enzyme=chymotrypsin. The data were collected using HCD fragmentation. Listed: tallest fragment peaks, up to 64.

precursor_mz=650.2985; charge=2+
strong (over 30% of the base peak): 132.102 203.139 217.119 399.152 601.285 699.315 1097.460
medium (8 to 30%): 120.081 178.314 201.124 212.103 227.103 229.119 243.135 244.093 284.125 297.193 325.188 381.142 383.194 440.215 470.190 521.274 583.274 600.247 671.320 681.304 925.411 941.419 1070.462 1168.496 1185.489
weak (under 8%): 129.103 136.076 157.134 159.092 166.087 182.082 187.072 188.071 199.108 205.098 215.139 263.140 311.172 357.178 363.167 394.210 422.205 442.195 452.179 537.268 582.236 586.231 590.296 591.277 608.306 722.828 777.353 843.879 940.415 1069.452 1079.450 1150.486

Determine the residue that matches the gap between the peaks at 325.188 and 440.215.
With a residue mass of 115.027, aspartate (D) matches the gap of 115.027.

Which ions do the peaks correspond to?
132.102 = y1, 203.139 = y2, 601.285 = y6, 212.103 = b3, 325.188 = b4, 440.215 = b5, 600.247 = b6, 699.315 = b7, 925.411 = b9, 1097.460 = b11, 1168.496 = b12, 357.178 = y4-H2O, 583.274 = y6-H2O, 422.205 = b5-H2O, 582.236 = b6-H2O, 681.304 = b7-H2O, 1079.450 = b11-H2O, 1150.486 = b12-H2O, 297.193 = a4, 671.320 = a7, 187.072 = internal-EG, 199.108 = internal-PE-CO, 201.124 = internal-LD-CO, 227.103 = internal-PE, 229.119 = internal-LD, 244.093 = internal-GDA, 284.125 = internal-PEG, 383.194 = internal-PGLD, 399.152 = internal-PEGD, 470.190 = internal-PEGDA

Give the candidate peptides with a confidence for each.
GPGLDC[Carbamidomethyl]VPEGDAL (99%)

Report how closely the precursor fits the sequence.
The error is +0.9 ppm relative to the theoretical m/z of 650.2979.

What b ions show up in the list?
b3, b4, b5, b6, b7, b9, b11 and b12.

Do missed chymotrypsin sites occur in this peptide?
Number missed: 1, directly after L4.

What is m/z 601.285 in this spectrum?
The ion y6 accounts for m/z 601.285: the last 6 residues (PEGDAL), charge 1+.